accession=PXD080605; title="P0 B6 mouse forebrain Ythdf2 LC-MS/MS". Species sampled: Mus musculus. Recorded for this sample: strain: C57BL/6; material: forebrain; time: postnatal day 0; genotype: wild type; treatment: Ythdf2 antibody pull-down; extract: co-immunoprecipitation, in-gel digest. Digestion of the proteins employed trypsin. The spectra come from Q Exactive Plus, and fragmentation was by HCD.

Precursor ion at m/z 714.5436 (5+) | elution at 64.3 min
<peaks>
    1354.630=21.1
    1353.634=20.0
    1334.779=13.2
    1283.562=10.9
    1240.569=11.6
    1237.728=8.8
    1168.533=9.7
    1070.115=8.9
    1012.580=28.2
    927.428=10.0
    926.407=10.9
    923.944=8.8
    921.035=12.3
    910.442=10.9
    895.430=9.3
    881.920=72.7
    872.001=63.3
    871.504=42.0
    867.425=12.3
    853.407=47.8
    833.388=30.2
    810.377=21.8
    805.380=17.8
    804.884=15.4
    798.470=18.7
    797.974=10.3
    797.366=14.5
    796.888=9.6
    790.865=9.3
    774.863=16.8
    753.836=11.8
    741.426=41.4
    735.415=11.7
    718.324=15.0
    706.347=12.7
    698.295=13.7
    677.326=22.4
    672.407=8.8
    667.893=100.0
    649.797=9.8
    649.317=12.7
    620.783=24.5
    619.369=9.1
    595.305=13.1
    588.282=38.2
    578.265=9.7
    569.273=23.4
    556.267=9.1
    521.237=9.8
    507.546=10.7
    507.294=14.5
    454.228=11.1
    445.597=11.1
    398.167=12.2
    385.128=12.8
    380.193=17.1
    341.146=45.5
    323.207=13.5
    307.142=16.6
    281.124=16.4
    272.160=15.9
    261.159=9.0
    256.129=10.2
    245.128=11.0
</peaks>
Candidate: SHC[Carbamidomethyl]IAEVEKDAIPENLPPLTADFAEDK[Carbamidomethyl]DVC[Carbamidomethyl]K
Probability: 15%
Other possibilities: SHC[Carbamidomethyl]IAEVEKDAIPENLPPLTADFAEDKD[Carbamidomethyl]VC[Carbamidomethyl]K 10%; SHC[Carbamidomethyl]IAEVEKDAIPENLPPLTADFAE[Carbamidomethyl]DKDVC[Carbamidomethyl]K 5%
Neutral mass: 3567.682 Da
Peak identities (first sequence): y15^2 at 881.920, internal PEN at 341.146, y15^3 at 588.282, y14^2 at 833.388, b11^2 at 620.783, b12^2 at 677.326, b12 isotope at 1354.630, b12 at 1353.634, y2 at 307.142, b7 at 797.366, b6 at 698.295, internal PPLTAD at 595.305, b3 at 385.128, y5 at 706.347, b11 at 1240.569, internal IPEN at 454.228, y10 at 1283.562, b8 at 926.407, y4 at 521.237, y9 at 1168.533, b16-NH3^2 at 895.430